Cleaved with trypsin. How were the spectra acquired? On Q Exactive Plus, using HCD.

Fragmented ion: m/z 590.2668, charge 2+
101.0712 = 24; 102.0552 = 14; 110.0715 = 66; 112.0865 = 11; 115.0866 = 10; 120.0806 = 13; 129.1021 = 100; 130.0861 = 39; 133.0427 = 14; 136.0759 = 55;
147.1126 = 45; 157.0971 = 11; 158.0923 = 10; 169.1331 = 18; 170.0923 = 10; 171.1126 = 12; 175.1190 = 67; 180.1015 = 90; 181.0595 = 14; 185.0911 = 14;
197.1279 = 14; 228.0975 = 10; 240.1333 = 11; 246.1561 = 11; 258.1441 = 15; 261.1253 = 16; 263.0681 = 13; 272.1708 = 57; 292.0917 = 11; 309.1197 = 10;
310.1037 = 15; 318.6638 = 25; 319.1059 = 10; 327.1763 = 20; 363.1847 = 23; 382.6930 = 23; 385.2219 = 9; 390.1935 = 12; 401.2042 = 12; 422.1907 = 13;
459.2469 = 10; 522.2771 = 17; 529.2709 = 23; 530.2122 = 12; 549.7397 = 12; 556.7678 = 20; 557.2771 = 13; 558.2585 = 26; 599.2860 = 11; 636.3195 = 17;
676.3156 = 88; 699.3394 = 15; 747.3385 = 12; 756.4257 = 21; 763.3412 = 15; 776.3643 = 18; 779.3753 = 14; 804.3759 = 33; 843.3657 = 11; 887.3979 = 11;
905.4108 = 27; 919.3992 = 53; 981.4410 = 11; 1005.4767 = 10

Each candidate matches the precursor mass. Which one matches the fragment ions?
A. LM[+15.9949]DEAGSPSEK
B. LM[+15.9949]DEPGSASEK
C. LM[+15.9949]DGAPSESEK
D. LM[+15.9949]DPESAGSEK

Option: C; peptide: LM[+15.9949]DGAPSESEK. Matched b and y fragment ions: 5 for A, 5 for B, 7 for C and 5 for D.

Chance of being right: 99%
Peaks accounted for: [(102.0552, "imm. E"), (129.1021, "y1-H2O"), (130.0861, "y1-NH3"), (147.1126, "y1"), (197.1279, "b2-CH4SO"), (258.1441, "y2-H2O"), (261.1253, "b2"), (363.1847, "y3"), (530.2122, "int PSESE"), (676.3156, "y6"), (747.3385, "y7"), (804.3759, "y8"), (919.3992, "y9")]